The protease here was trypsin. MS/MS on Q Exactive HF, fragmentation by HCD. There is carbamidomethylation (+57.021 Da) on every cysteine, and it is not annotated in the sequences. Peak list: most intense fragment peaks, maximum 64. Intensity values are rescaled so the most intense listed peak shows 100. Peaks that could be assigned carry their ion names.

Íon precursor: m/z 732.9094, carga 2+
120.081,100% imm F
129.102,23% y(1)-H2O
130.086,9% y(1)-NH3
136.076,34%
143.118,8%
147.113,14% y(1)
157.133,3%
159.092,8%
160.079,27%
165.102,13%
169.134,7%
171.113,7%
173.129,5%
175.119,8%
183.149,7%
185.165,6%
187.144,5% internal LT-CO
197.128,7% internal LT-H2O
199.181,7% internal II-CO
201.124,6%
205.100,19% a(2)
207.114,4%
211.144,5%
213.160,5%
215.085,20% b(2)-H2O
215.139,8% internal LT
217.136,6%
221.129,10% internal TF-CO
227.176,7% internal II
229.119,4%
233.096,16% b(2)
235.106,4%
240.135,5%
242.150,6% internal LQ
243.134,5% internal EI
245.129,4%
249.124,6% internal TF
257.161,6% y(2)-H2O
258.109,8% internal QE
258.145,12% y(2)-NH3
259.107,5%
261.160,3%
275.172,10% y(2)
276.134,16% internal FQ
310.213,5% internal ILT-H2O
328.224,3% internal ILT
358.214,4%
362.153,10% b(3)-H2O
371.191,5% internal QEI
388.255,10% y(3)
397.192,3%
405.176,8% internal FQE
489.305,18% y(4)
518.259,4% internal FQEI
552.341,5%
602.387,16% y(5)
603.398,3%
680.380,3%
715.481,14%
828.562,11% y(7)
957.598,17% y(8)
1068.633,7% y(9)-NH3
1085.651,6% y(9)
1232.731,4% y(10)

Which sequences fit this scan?
MTFQEIILTLQK
ID confidence: 0.99

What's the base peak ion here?
mz=120.081; ion=imm F; description=the immonium ion of phenylalanine